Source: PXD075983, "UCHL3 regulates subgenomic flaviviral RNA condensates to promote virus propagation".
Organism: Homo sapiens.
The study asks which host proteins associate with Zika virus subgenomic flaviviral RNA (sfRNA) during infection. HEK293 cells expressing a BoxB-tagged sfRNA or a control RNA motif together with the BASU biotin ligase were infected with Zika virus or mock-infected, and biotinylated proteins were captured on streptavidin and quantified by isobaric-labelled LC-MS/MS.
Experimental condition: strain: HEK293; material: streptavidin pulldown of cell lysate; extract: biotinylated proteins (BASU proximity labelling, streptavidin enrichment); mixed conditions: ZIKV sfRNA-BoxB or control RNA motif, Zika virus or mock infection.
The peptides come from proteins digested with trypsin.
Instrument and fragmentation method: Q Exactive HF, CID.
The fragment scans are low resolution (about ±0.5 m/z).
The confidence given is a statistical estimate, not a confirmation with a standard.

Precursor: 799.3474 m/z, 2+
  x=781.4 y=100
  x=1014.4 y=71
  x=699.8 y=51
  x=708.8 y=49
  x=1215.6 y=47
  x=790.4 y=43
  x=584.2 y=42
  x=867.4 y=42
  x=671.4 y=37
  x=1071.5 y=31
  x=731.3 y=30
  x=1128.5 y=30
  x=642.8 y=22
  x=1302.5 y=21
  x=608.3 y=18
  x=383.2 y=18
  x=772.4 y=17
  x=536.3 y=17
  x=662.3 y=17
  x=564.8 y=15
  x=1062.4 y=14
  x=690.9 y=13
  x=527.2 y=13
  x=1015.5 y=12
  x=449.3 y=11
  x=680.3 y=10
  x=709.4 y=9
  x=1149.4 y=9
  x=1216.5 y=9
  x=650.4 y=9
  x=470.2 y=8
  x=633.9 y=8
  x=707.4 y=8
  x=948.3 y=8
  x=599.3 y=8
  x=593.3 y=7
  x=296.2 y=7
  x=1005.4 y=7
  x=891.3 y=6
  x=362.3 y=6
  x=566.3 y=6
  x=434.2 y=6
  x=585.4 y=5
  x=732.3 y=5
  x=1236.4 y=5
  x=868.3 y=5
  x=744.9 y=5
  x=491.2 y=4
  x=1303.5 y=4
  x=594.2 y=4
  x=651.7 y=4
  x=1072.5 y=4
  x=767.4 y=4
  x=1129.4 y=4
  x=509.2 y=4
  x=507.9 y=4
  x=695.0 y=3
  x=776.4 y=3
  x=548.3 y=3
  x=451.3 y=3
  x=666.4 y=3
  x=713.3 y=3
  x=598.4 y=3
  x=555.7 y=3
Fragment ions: 296.2: y3 +GGY | 383.2: y4 +S | 470.2: y5 +S | 527.2: y6 +G | 584.2: y7 +G | 731.3: y8 +F | 891.3: y9 +C[+57.0215] | 948.3: y10 +G | 1005.4: y11 +G | 1062.4: y12 +G | 1149.4: y13 +S | 1236.4: y14 +S | 362.3: b1 +[+304.2071]-G | 449.3: b2 +S | 536.3: b3 +S | 593.3: b4 +G | 650.4: b5 +G | 707.4: b6 +G | 867.4: b7 +C[+57.0215] | 1014.4: b8 +F | 1071.5: b9 +G | 1128.5: b10 +G | 1215.6: b11 +S | 1302.5: b12 +S | 509.2: y6-H2O | 566.3: y7-H2O | 713.3: y8-H2O | 790.4: p-H2O++ | 585.4: y7 M+1 | 732.3: y8 M+1 | 868.3: b7 M+1 | 1015.5: b8 M+1 | 1072.5: b9 M+1 | 1129.4: b10 M+1 | 1216.5: b11 M+1 | 1303.5: b12 M+1
Candidates:
1. [+304.2071]-GSSGGGC[+57.0215]FGGSSGGY (prob. 99%)
Mods: a TMTpro tag on the N-terminus and carbamidomethylation on C7
Formula: C59[13C]7H97N17[15N]2O25S
Calculated mass: 1596.6799 Da
Mass error: +0.2 ppm
Explained intensity: 57%
Cleavages seen: 12 of 14
From protein: Keratin, type I cytoskeletal 10 (KRT10, P13645)
Neutral mass: 1596.680 Da
Specificity: one end was not made by the enzyme
Residues the ladder does not order: G13-Y15